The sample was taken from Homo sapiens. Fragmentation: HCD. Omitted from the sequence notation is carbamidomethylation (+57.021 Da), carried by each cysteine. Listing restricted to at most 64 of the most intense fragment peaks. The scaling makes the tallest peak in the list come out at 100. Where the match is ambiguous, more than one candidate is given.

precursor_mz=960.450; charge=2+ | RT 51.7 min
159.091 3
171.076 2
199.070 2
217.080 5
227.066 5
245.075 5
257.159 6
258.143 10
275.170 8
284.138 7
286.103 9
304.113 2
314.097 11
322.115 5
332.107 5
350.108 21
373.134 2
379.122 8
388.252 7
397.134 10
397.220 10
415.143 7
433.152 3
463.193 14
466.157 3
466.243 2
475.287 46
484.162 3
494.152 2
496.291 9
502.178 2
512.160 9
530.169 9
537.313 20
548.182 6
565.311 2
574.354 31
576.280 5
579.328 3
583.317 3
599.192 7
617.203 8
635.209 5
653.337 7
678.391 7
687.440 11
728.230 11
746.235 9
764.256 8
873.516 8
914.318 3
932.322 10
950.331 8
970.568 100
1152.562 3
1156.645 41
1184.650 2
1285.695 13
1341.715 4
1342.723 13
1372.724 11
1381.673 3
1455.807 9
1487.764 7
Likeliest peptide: EDSTDSEWPWIVSIQK
Match confidence: firm, 99%
Also possible: none
Calculated monoisotopic mass: 1918.8949 Da | Intensity explained: 69% | From protein: Brain-specific serine protease 4 (PRSS22, Q9GZN4) | Species: Homo sapiens | Neutral mass: 1918.885 Da
Labelled peaks:
159.091 3 imm. W
171.076 2 unassigned
199.070 2 unassigned
217.080 5 a2
227.066 5 b2-18
245.075 5 b2
257.159 6 y2-18
258.143 10 y2-17
275.170 8 y2
284.138 7 int WP
286.103 9 unassigned
304.113 2 a3
314.097 11 b3-18
322.115 5 unassigned
332.107 5 b3
350.108 21 unassigned
373.134 2 unassigned
379.122 8 unassigned
388.252 7 y3
397.134 10 unassigned
397.220 10 int PWI
415.143 7 b4-18
433.152 3 b4
463.193 14 unassigned
466.157 3 unassigned
466.243 2 unassigned
475.287 46 y4
484.162 3 unassigned
494.152 2 unassigned
496.291 9 int PWIV
502.178 2 unassigned
512.160 9 unassigned
530.169 9 b5-18
537.313 20 unassigned
548.182 6 b5
565.311 2 unassigned
574.354 31 y5
576.280 5 unassigned
579.328 3 unassigned
583.317 3 unassigned
599.192 7 unassigned
617.203 8 b6-18
635.209 5 b6
653.337 7 unassigned
678.391 7 unassigned
687.440 11 y6
728.230 11 unassigned
746.235 9 b7-18
764.256 8 b7
873.516 8 y7
914.318 3 unassigned
932.322 10 b8-18
950.331 8 b8
970.568 100 y8
1152.562 3 unassigned
1156.645 41 y9
1184.650 2 unassigned
1285.695 13 y10
1341.715 4 unassigned
1342.723 13 unassigned
1372.724 11 y11
1381.673 3 unassigned
1455.807 9 unassigned
1487.764 7 y12